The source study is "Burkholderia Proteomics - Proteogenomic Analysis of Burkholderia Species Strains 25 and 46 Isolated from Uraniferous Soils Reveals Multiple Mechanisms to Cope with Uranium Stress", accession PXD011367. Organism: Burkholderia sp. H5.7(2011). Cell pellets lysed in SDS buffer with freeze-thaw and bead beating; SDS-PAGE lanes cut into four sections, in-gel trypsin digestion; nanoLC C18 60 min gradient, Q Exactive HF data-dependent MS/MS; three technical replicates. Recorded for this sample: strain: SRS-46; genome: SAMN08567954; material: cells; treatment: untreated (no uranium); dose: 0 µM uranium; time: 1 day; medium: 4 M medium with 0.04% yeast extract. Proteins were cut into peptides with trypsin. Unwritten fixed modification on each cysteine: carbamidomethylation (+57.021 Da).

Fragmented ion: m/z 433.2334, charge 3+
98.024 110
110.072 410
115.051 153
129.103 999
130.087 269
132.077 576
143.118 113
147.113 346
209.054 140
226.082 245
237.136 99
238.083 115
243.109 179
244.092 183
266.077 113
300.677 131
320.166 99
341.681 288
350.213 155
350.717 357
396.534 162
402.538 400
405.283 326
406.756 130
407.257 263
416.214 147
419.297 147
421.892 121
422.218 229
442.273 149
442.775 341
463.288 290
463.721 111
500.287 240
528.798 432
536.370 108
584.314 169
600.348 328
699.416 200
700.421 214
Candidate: NQGDALVHSTKK
Conf.: 99%
Precursor error: -0.2 ppm
Measured neutral mass: 1296.678 Da
Order taken from the database: N1-Q2, G3-D4, S9-K11
Peaks accounted for:
110.072	imm H
129.103	y1-H2O
130.087	y1-NH3
147.113	y1
226.082	b2-NH3
243.109	b2
244.092	int. GDA
300.677	y5^2+
350.213	y6^2+
406.756	y7^2+
442.273	y8^2+
463.288	y4
600.348	y5
699.416	y6